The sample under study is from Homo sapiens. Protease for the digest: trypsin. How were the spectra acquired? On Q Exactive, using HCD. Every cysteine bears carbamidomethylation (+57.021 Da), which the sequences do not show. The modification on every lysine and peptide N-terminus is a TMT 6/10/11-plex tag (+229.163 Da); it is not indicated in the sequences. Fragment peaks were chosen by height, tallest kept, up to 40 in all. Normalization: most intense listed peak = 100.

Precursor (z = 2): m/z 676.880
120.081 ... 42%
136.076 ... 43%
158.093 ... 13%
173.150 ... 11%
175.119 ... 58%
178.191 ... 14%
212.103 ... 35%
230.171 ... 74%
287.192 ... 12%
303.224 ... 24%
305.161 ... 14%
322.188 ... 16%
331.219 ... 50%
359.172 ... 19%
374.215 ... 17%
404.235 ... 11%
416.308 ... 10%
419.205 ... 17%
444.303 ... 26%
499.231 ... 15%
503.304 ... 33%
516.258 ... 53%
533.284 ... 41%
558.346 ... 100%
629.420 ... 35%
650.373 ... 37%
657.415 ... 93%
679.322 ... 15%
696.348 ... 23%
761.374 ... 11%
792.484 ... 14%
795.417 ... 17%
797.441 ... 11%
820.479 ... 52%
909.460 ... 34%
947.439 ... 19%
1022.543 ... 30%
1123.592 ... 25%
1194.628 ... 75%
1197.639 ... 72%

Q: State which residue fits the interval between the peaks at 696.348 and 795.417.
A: The two peaks differ by 99.069; this matches valine (V), residue mass 99.068.

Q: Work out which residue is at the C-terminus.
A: Arginine [R].

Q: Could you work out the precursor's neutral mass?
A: It comes to 1351.745 Da, via (m/z − 1.00728) × 2.

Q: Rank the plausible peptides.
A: TINVYPNFR
Match confidence: 0.99
Could also be: n/a

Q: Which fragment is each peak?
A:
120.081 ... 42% Imm-F
136.076 ... 43% Imm-Y
158.093 ... 13% y1-17
173.150 ... 11% ?
175.119 ... 58% y1
178.191 ... 14% ?
212.103 ... 35% int. PN
230.171 ... 74% cleaved tag
287.192 ... 12% ?
303.224 ... 24% a1
305.161 ... 14% y2-17
322.188 ... 16% y2
331.219 ... 50% b1
359.172 ... 19% int. PNF
374.215 ... 17% ?
404.235 ... 11% ?
416.308 ... 10% a2
419.205 ... 17% y3-17
444.303 ... 26% b2
499.231 ... 15% ?
503.304 ... 33% ?
516.258 ... 53% y4-17
533.284 ... 41% y4
558.346 ... 100% b3
629.420 ... 35% a4
650.373 ... 37% ?
657.415 ... 93% b4
679.322 ... 15% y5-17
696.348 ... 23% y5
761.374 ... 11% ?
792.484 ... 14% a5
795.417 ... 17% y6
797.441 ... 11% ?
820.479 ... 52% b5
909.460 ... 34% y7
947.439 ... 19% ?
1022.543 ... 30% y8
1123.592 ... 25% ?
1194.628 ... 75% ?
1197.639 ... 72% ?

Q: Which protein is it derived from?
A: NADH dehydrogenase [ubiquinone] 1 beta subcomplex subunit 4 (NDUFB4, O95168), residues 73 to 81.

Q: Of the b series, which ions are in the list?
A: b1, b2, b3, b4 and b5.